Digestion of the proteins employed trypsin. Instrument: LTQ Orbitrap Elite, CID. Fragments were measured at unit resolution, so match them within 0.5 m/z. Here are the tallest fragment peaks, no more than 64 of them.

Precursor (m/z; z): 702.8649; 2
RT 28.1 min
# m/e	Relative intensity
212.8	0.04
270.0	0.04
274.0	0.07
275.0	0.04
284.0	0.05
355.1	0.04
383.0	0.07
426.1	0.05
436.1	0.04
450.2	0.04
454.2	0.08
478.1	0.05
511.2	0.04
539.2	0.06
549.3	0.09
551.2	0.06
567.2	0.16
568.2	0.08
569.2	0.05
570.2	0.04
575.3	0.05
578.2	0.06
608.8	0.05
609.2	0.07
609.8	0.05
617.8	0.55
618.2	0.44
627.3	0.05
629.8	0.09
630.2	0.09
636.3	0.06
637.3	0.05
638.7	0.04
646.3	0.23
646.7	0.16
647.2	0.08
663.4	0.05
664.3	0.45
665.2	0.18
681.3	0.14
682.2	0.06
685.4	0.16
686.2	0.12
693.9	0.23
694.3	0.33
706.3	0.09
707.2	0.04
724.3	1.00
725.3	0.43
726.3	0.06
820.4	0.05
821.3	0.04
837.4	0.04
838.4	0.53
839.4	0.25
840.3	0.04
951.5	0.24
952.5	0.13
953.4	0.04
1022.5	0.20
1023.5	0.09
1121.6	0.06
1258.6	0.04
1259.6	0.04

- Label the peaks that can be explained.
  724.3 → y7
617.8 → y12++
838.4 → y8
664.3 → b7-NH3
725.3 → y7 isotope
694.3 → parent-H2O++
839.4 → y8 isotope
951.5 → y9
646.3 → y13++
1022.5 → y10
665.2 → b7-NH3 isotope
567.2 → b6
681.3 → b7
952.5 → y9 isotope
1023.5 → y10 isotope
629.8 → b13++
706.3 → y7-H2O
549.3 → b6-H2O
454.2 → b5
383.0 → b4
539.2 → a6
1121.6 → b12
682.2 → b7 isotope
820.4 → y8-H2O
627.3 → y6
663.4 → b7-H2O
707.2 → y7-H2O isotope
436.1 → b5-H2O
1258.6 → b13
1259.6 → b13 isotope

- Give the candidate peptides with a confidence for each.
  LGPDALNPGSQAHK
Reliability: 0.99